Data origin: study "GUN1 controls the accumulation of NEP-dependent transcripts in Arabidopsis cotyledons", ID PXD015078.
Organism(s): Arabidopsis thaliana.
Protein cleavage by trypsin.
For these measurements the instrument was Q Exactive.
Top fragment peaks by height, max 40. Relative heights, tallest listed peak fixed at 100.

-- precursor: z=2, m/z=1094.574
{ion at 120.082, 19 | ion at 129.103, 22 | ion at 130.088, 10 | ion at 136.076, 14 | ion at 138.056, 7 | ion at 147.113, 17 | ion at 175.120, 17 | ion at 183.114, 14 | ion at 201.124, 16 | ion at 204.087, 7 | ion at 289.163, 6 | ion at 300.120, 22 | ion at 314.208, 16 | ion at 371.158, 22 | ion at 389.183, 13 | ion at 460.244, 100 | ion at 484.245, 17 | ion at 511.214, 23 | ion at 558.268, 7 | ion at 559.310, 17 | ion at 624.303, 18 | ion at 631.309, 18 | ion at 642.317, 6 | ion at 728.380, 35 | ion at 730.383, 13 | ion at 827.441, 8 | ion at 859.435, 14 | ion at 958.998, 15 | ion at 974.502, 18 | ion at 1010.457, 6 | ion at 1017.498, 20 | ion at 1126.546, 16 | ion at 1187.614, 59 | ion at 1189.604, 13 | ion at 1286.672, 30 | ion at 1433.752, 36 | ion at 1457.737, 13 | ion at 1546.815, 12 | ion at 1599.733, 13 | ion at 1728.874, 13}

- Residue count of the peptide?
  Peptide length = 21 residues.

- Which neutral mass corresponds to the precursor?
  Using (m/z − 1.00728) × 2, the mass is 2187.133 Da.

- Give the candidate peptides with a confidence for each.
  ISAPSDALFVGLGTHYVPSEK (99%)

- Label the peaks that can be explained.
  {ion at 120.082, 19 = imm(F) | ion at 129.103, 22 = y1-H2O | ion at 130.088, 10 = y1-NH3 | ion at 136.076, 14 = imm(Y) | ion at 138.056, 7 = unknown | ion at 147.113, 17 = y1 | ion at 175.120, 17 = unknown | ion at 183.114, 14 = b2-H2O | ion at 201.124, 16 = b2 | ion at 204.087, 7 = unknown | ion at 289.163, 6 = unknown | ion at 300.120, 22 = int. PSD | ion at 314.208, 16 = unknown | ion at 371.158, 22 = int. APSD | ion at 389.183, 13 = unknown | ion at 460.244, 100 = y4 | ion at 484.245, 17 = int. PSDAL | ion at 511.214, 23 = unknown | ion at 558.268, 7 = unknown | ion at 559.310, 17 = y5 | ion at 624.303, 18 = b7-H2O | ion at 631.309, 18 = int. PSDALF | ion at 642.317, 6 = b7 | ion at 728.380, 35 = unknown | ion at 730.383, 13 = unknown | ion at 827.441, 8 = unknown | ion at 859.435, 14 = y7 | ion at 958.998, 15 = y18++ | ion at 974.502, 18 = unknown | ion at 1010.457, 6 = unknown | ion at 1017.498, 20 = y9 | ion at 1126.546, 16 = unknown | ion at 1187.614, 59 = y11 | ion at 1189.604, 13 = unknown | ion at 1286.672, 30 = y12 | ion at 1433.752, 36 = y13 | ion at 1457.737, 13 = unknown | ion at 1546.815, 12 = y14 | ion at 1599.733, 13 = unknown | ion at 1728.874, 13 = b17}